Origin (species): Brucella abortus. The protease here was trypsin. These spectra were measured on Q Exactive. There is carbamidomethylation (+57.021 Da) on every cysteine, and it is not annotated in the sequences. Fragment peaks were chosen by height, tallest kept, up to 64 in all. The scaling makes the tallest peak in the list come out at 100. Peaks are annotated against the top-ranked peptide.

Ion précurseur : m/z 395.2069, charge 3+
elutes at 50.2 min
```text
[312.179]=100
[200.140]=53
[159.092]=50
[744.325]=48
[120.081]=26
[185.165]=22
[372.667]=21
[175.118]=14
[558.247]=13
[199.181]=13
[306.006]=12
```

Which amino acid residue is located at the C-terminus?
Arginine, i.e. R.

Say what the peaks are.
175.12	y1 +R
312.18	y2 +H
558.25	y4 +MD
744.33	y5 +W
372.67	y5++
200.14	a2
159.09	W immonium

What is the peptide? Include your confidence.
- NIIVWMDHR | 0.99

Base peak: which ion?
m/z 312.179 is y2: the last 2 residues (HR), charge 1+.

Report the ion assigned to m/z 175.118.
The peak at m/z 175.118 is the ion y1, which here means the last residue (R), charge 1+.

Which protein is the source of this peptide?
Ribitol kinase (BruAb2_0911, Q576Y6), residues 105 to 113.

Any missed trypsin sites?
Count: 0.